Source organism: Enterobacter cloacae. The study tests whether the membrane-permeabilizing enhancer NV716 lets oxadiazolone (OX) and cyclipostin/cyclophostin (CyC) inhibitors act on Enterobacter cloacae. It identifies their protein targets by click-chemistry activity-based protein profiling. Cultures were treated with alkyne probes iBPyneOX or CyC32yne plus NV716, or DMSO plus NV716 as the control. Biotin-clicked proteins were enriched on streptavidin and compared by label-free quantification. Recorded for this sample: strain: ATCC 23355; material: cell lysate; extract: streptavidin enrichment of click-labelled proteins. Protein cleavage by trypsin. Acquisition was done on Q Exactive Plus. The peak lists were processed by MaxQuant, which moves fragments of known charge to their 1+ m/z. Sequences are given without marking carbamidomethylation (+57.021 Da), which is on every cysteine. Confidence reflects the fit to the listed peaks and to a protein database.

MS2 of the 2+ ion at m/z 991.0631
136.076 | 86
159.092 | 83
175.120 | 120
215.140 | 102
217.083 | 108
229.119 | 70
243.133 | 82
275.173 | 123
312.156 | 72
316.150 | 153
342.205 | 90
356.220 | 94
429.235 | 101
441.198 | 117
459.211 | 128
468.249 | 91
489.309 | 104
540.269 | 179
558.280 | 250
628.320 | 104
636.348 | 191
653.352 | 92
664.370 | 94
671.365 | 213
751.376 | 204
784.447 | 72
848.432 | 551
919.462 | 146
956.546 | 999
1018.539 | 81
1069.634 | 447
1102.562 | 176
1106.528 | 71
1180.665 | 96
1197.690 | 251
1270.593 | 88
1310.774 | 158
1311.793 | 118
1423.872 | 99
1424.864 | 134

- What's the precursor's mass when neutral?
  Multiplying (m/z − 1.00728) by 2 gives a neutral mass of 1980.112 Da.

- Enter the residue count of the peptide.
  18 amino acid residues.

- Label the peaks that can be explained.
  y(3) at 275.173 | y(5) at 489.309 | y(9) at 956.546 | y(10) at 1069.634 | y(11) at 1197.690 | y(12) at 1310.774 | b(2) at 243.133 | b(4) at 459.211 | b(5) at 558.280 | b(6) at 671.365 | b(7) at 784.447 | y(11)-NH3 at 1180.665 | b(3)-H2O at 312.156 | b(4)-H2O at 441.198 | b(5)-H2O at 540.269 | b(6)-H2O at 653.352 | a(2) at 215.140 | SE internal at 217.083 | EV internal at 229.119 | SEV internal at 316.150 | EVL internal at 342.205 | ISEV internal at 429.235 | QLPE internal at 468.249

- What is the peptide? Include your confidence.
  EISEVLLQLPELQTIAGK
Confidence: 0.99
Could also be: n/a

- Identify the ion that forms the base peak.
  The ion at m/z 956.546 is y(9), corresponding to the last 9 residues (PELQTIAGK), charge 1+.

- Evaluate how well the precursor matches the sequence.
  -1.3 ppm, based on a calculated m/z of 991.0644.

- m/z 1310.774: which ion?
  Identity of m/z 1310.774: y(12) - the last 12 residues (LQLPELQTIAGK), charge 1+.